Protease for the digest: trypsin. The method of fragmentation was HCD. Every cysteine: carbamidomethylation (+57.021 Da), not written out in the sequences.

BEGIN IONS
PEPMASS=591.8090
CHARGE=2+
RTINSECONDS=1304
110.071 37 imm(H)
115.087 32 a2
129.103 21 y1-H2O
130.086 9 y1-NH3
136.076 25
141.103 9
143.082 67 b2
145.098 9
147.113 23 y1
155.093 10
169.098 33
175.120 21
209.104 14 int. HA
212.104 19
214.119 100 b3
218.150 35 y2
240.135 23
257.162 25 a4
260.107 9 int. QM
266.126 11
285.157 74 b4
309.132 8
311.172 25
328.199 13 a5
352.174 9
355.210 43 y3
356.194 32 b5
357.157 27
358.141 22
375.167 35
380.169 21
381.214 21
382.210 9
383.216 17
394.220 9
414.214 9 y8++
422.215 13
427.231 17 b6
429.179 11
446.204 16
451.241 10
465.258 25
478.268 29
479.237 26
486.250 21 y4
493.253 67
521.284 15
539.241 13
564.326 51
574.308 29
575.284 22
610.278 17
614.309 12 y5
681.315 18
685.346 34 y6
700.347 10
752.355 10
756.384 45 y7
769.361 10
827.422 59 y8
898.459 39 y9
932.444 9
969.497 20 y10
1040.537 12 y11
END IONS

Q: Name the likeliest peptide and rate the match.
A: AAAAAAAAQMHAK 0.99

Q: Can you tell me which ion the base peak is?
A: The peak at m/z 214.119 is assigned to b3, which represents the first 3 residues (AAA), charge 1+.

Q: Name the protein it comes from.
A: Microtubule cross-linking factor 3 (MTCL3, Q5TF21), residues 269 to 281.